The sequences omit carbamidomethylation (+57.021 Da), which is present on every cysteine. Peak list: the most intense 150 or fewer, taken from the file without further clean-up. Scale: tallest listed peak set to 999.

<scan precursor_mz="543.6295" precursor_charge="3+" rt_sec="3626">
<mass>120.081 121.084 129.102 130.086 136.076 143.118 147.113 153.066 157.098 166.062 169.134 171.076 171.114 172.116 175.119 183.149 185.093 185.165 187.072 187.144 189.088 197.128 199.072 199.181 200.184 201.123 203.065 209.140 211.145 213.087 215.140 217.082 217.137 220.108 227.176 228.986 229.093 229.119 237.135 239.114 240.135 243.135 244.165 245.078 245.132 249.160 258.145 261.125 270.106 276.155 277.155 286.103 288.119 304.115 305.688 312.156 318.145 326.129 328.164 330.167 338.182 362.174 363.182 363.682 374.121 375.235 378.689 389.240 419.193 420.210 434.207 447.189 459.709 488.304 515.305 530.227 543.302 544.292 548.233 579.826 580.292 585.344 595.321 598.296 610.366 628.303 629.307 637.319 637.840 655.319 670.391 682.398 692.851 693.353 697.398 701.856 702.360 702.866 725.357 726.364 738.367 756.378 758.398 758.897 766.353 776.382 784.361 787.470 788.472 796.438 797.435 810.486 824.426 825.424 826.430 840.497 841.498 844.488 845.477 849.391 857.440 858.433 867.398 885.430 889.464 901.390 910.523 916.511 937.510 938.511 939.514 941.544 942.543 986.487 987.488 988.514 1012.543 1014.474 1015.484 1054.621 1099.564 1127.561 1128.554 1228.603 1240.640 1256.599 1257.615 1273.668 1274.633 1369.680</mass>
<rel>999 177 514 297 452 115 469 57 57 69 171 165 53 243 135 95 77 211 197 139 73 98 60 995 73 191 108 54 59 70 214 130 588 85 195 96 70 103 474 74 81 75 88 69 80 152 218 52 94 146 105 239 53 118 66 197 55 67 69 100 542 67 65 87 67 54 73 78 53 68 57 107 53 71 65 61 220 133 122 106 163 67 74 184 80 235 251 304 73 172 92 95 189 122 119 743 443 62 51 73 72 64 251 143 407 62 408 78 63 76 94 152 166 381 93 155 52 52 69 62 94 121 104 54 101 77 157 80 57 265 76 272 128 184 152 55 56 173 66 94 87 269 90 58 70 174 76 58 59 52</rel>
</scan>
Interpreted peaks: y1 +K 147.11 | y2 +E 276.16 | y3 +L 389.24 | y6 +REL 787.47 | y7 +E 916.51 | y8++ +L 515.31 | y9++ +E 579.83 | y10 +D 1273.67 | y11++ +E 701.86 | y12++ +I 758.40 | b2 +LI 227.18 | b9 1127.56 | b10 +L 1240.64 | y1-H2O 129.10 | y1-NH3 130.09 | y2-H2O 258.15 | y11-H2O++ 692.85 | a2 199.18 | a9 1099.56 | internal-EDE 374.12 | a2 M+1 200.18 | y11-H2O++ M+1 693.35 | y11++ M+1 702.36 | y11++ M+2 702.87 | y12++ M+1 758.90 | y6 M+1 788.47
Match: LIEDELERELLEK - 99%
Modified residues: none | Elemental formula: C71H121N17O26 | Explained intensity: 26% | Observed mass: 1627.867 Da | Order not shown by the fragments: R8-E9

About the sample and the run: Sample conditions: organism: Metallosphaera javensis; material: whole cells; treatment: none (host monoculture). Cleaved with trypsin. Recorded with HCD fragmentation (instrument: Orbitrap Exploris 480).